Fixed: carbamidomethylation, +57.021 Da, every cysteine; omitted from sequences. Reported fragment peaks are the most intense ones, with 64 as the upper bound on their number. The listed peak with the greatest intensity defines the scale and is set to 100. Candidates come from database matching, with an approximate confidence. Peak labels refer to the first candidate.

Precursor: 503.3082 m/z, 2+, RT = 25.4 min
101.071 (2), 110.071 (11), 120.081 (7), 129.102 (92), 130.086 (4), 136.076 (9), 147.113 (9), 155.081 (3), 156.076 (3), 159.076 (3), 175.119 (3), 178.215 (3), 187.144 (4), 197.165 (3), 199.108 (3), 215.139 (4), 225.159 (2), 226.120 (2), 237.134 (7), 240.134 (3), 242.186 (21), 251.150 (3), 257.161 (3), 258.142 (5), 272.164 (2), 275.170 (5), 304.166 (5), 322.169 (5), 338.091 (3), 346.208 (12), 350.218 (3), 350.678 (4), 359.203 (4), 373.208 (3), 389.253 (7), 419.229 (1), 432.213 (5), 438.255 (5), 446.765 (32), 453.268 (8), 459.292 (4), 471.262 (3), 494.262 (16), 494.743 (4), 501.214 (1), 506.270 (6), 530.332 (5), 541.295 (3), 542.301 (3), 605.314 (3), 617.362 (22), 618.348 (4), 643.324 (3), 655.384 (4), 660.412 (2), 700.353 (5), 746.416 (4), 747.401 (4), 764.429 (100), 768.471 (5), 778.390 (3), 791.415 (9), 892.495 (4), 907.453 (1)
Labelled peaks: y1 +K = 147.113, y2 +Q = 275.170, y3 +A = 346.208, y4 +I = 459.292, y5 +A = 530.332, y6 +S = 617.362, y7 +F = 764.429, y8^2+ +K = 446.765, b2 +LK = 242.186, b3 +F = 389.253, b6 +SAI = 660.412, y1-H2O = 129.102, y1-NH3 = 130.086, y2-H2O = 257.161, y2-NH3 = 258.142, y7-H2O = 746.416, y7-NH3 = 747.401, y8-NH3^2+ = 438.255, b2-NH3 = 225.159, internal SA = 159.076, internal SAI = 272.164, internal FSAI = 419.229, imm(Q) = 101.071, imm(F) = 120.081
Proposed sequence: LKFSAIAQK, confident
Chemical formula: C47H80N12O12; Monoisotopic mass: 1004.6019 Da; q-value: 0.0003; Measured neutral mass: 1004.602 Da; Residues whose order the peaks leave open: none

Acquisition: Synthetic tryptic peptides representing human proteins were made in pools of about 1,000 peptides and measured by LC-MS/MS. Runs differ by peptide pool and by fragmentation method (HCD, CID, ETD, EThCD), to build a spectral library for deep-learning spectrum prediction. Conditions of this sample: run type: standard; material: synthetic tryptic peptide pool. Peptides were fragmented with HCD and the spectra were recorded on Orbitrap Fusion ETD. Source: synthetic peptides.